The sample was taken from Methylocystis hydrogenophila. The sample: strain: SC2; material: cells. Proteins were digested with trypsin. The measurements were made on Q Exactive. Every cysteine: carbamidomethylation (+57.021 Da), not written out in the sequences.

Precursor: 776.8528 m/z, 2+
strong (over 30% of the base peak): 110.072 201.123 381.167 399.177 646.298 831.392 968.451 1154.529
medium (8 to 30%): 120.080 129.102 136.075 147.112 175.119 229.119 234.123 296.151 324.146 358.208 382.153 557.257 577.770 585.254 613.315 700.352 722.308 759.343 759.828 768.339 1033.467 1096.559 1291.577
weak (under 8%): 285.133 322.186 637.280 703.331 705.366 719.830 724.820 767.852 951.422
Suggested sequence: NFHWHMSGPHFR (very high)
Modifications: none | Chemical formula: C72H93N23O15S | Error: -2.0 ppm | Bonds covered: 9 of 11 | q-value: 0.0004
Fragment ions:
  175.119 y1
  322.186 y2
  613.315 y5
  700.352 y6
  831.392 y7
  968.451 y8
  1154.529 y9
  577.770 y9²⁺
  1291.577 y10
  646.298 y10²⁺
  719.830 y11²⁺
  399.177 b3
  585.254 b4
  722.308 b5
  951.422 y8-NH3
  381.167 b3-H2O
  382.153 b3-NH3
  234.123 a2
  557.257 a4
  767.852 prec-H2O²⁺
  768.339 prec-NH3²⁺
  285.133 int(FH)
  296.151 int(HW-CO)
  324.146 int(HW)
  110.072 imm(H)
  120.080 imm(F)